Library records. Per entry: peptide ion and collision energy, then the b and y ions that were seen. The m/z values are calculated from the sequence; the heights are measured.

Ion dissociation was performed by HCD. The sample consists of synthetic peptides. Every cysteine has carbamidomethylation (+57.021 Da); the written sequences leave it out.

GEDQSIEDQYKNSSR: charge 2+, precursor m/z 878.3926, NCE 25
175.119 | 0.10 [y1]; 187.071 | 0.09 [b2]; 262.151 | 0.07 [y2]; 302.098 | 0.10 [b3]; 349.183 | 0.20 [y3]; 430.157 | 0.13 [b4]; 463.226 | 0.47 [y4]; 517.189 | 0.18 [b5]
591.321 | 0.29 [y5]; 620.302 | 0.11 [y10^2+]; 630.273 | 0.19 [b6]; 663.818 | 0.28 [y11^2+]; 727.847 | 1.00 [y12^2+]; 754.384 | 0.25 [y6]; 759.316 | 0.11 [b7]; 785.361 | 0.78 [y13^2+]
849.882 | 0.08 [y14^2+]; 874.342 | 0.25 [b8]; 882.443 | 0.69 [y7]; 997.470 | 0.51 [y8]; 1002.401 | 0.05 [b9]; 1126.512 | 0.89 [y9]; 1165.464 | 0.09 [b10]; 1239.596 | 0.28 [y10]
1293.559 | 0.06 [b11]; 1326.628 | 0.31 [y11]; 1407.602 | 0.07 [b12]; 1494.634 | 0.04 [b13]; 1569.714 | 0.02 [y13]; 1581.666 | 0.03 [b14]

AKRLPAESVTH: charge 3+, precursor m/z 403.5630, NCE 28
156.077 | 1.00 [y1]; 178.600 | 0.01 [y3^2+]; 178.624 | 0.02 [b3^2+]; 200.139 | 0.02 [b2]; 222.116 | 0.04 [y4^2+]; 235.166 | 0.07 [b4^2+]; 257.124 | 0.50 [y2]; 283.692 | 0.13 [b5^2+]
286.637 | 0.01 [y5^2+]; 319.211 | 0.32 [b6^2+]; 356.193 | 0.11 [y3]; 356.240 | 0.12 [b3]; 370.682 | 0.11 [y7^2+]; 383.732 | 0.24 [b7^2+]; 427.248 | 0.17 [b8^2+]; 443.225 | 0.41 [y4]
469.325 | 0.14 [b4]; 476.782 | 0.11 [b9^2+]; 505.275 | 0.29 [y9^2+]; 527.306 | 0.10 [b10^2+]; 566.377 | 0.04 [b5]; 569.322 | 0.17 [y10^2+]; 572.267 | 0.24 [y5]; 637.414 | 0.08 [b6]
643.305 | 0.11 [y6]; 740.357 | 0.02 [y7]; 766.457 | 0.05 [b7]; 853.489 | 0.03 [b8]; 952.557 | 0.02 [b9]

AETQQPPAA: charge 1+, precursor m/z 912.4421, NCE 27
161.092 | 0.01 [y2]; 201.087 | 0.01 [b2]; 258.145 | 0.06 [y3]; 302.135 | 0.01 [b3]; 355.198 | 1.00 [y4]; 430.193 | 0.02 [b4]; 483.256 | 0.03 [y5]; 558.252 | 0.09 [b5]
611.315 | 0.01 [y6]; 655.305 | 0.04 [b6]; 712.362 | 0.01 [y7]; 752.357 | 0.01 [b7]; 823.394 | 0.03 [b8]

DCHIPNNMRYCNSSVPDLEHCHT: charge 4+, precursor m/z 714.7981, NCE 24
120.066 | 0.10 [y1]; 276.065 | 0.04 [b2]; 277.611 | 0.03 [y4^2+]; 413.124 | 0.18 [b3]; 417.155 | 0.04 [y3]; 504.714 | 1.00 [y8^2+]; 526.208 | 0.32 [b4]; 554.248 | 0.07 [y9^2+]
777.661 | 0.57 [y19^3+]; 788.316 | 0.06 [b12^2+]; 815.356 | 0.14 [y20^3+]; 831.832 | 0.06 [b13^2+]; 867.356 | 0.12 [b21^3+]; 875.348 | 0.31 [b14^2+]; 911.368 | 0.10 [y7]; 913.042 | 0.10 [b22^3+]
924.882 | 0.34 [b15^2+]; 1008.420 | 0.56 [y8]; 1030.922 | 0.07 [b17^2+]

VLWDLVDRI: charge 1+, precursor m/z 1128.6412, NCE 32
213.160 | 0.09 [b2]; 288.203 | 0.88 [y2]; 399.239 | 0.03 [b3]; 403.230 | 0.05 [y3]; 502.298 | 0.19 [y4]; 514.266 | 0.30 [b4]; 615.382 | 1.00 [y5]; 627.350 | 0.19 [b5]
726.419 | 0.07 [b6]; 730.409 | 0.05 [y6]; 841.445 | 0.04 [b7]; 916.489 | 0.05 [y7]; 997.547 | 0.20 [b8]

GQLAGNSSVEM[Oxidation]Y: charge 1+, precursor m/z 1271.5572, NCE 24
458.159 | 0.22 [y3]; 541.273 | 0.12 [b6]; 557.228 | 0.09 [y4]; 628.305 | 0.29 [b7]; 644.260 | 0.19 [y5]; 715.337 | 0.14 [b8]; 731.292 | 0.41 [y6]; 814.405 | 0.77 [b9]
845.335 | 0.29 [y7]; 902.356 | 1.00 [y8]; 943.448 | 0.66 [b10]; 973.393 | 0.76 [y9]; 1086.477 | 0.55 [y10]; 1090.483 | 0.85 [b11]

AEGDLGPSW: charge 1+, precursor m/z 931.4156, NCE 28
201.087 | 0.05 [b2]; 205.097 | 0.08 [y1]; 258.108 | 0.03 [b3]; 292.129 | 0.20 [y2]; 373.135 | 0.12 [b4]; 389.182 | 1.00 [y3]; 446.203 | 0.81 [y4]; 486.219 | 0.07 [b5]
543.241 | 0.14 [b6]; 559.287 | 0.16 [y5]; 640.294 | 0.03 [b7]; 674.314 | 0.02 [y6]; 727.326 | 0.10 [b8]; 731.336 | 0.06 [y7]; 860.378 | 0.01 [y8]

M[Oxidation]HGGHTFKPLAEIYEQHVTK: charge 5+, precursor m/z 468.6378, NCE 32
147.113 | 0.66 [y1]; 242.648 | 0.22 [y4^2+]; 248.160 | 0.88 [y2]; 268.605 | 0.36 [b5^2+]; 285.102 | 0.41 [b2]; 319.129 | 0.13 [b6^2+]; 342.123 | 0.08 [b3]; 347.229 | 0.52 [y3]
371.198 | 0.12 [y6^2+]; 399.145 | 0.12 [b4]; 441.549 | 0.09 [b12^3+]; 452.730 | 0.95 [y7^2+]; 456.711 | 0.13 [b8^2+]; 479.243 | 0.08 [b13^3+]; 484.288 | 0.74 [y4]; 505.237 | 0.06 [b9^2+]
509.272 | 0.27 [y8^2+]; 536.203 | 0.21 [b5]; 573.793 | 0.09 [y9^2+]; 597.298 | 0.17 [b11^2+]; 609.312 | 0.19 [y10^2+]; 612.346 | 0.47 [y5]; 637.251 | 0.13 [b6]; 661.819 | 0.59 [b12^2+]
714.380 | 0.09 [y12^2+]; 718.361 | 0.37 [b13^2+]; 741.389 | 0.92 [y6]; 784.320 | 0.19 [b7]; 864.414 | 0.06 [b15^2+]; 904.452 | 1.00 [y7]; 912.414 | 0.11 [b8]; 1017.536 | 0.22 [y8]
1217.616 | 0.06 [y10]

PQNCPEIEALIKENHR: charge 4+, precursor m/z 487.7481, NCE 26
175.119 | 0.05 [y1]; 226.119 | 0.05 [b2]; 312.178 | 0.02 [y2]; 340.162 | 0.12 [b3]; 342.183 | 0.07 [y5^2+]; 398.725 | 0.13 [y6^2+]; 408.235 | 0.04 [y10^3+]; 426.221 | 0.05 [y3]
455.267 | 0.24 [y7^2+]; 483.600 | 0.15 [y12^3+]; 490.785 | 0.67 [y8^2+]; 500.192 | 0.72 [b4]; 555.307 | 1.00 [y9^2+]; 597.245 | 0.01 [b5]; 611.849 | 0.77 [y10^2+]; 676.370 | 0.11 [y11^2+]
683.358 | 0.22 [y5]; 724.896 | 0.12 [y12^2+]; 726.288 | 0.49 [b6]; 796.442 | 0.11 [y6]; 839.372 | 0.08 [b7]; 980.564 | 0.02 [y8]

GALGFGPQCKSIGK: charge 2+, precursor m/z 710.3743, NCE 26
129.066 | 0.02 [b2]; 147.113 | 0.13 [y1]; 204.134 | 0.47 [y2]; 242.150 | 0.13 [b3]; 299.171 | 0.25 [b4]; 317.218 | 0.11 [y3]; 404.250 | 0.17 [y4]; 446.240 | 0.20 [b5]
459.247 | 0.07 [y8^2+]; 487.758 | 0.25 [y9^2+]; 503.261 | 0.09 [b6]; 532.345 | 0.08 [y5]; 552.269 | 0.02 [b11^2+]; 561.292 | 0.33 [y10^2+]; 589.803 | 0.91 [y11^2+]; 600.314 | 0.02 [b7]
646.345 | 0.81 [y12^2+]; 681.864 | 0.11 [y13^2+]; 692.376 | 0.17 [y6]; 728.373 | 0.03 [b8]; 888.403 | 0.02 [b9]; 917.487 | 0.52 [y8]; 974.509 | 1.00 [y9]; 1016.498 | 0.08 [b10]
1103.530 | 0.13 [b11]; 1121.577 | 0.19 [y10]; 1178.599 | 0.35 [y11]; 1216.614 | 0.34 [b12]; 1273.636 | 0.09 [b13]; 1291.683 | 0.07 [y12]

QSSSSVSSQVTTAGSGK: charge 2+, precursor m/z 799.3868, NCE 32
204.134 | 0.17 [y2]; 216.098 | 0.93 [b2]; 291.166 | 0.15 [y3]; 303.130 | 0.34 [b3]; 348.188 | 0.27 [y4]; 390.162 | 0.13 [b4]; 419.225 | 0.38 [y5]; 477.194 | 0.10 [b5]
520.273 | 0.37 [y6]; 621.320 | 0.63 [y7]; 720.389 | 0.27 [y8]; 848.447 | 0.17 [y9]; 935.479 | 0.65 [y10]; 1022.511 | 1.00 [y11]; 1121.580 | 0.32 [y12]; 1208.612 | 0.27 [y13]
1295.644 | 0.33 [y14]; 1382.676 | 0.34 [y15]

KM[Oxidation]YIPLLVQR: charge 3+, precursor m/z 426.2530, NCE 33
175.119 | 0.28 [y1]; 201.627 | 0.03 [y3^2+]; 258.169 | 0.02 [y4^2+]; 276.138 | 0.05 [b2]; 276.646 | 0.01 [b4^2+]; 303.178 | 0.29 [y2]; 325.173 | 0.03 [b5^2+]; 363.237 | 0.04 [y6^2+]
381.715 | 0.01 [b6^2+]; 402.246 | 0.79 [y3]; 439.201 | 0.10 [b3]; 515.330 | 1.00 [y4]; 552.285 | 0.91 [b4]; 628.414 | 0.21 [y5]; 649.338 | 0.06 [b5]; 725.467 | 0.12 [y6]
762.422 | 0.18 [b6]; 875.506 | 0.02 [b7]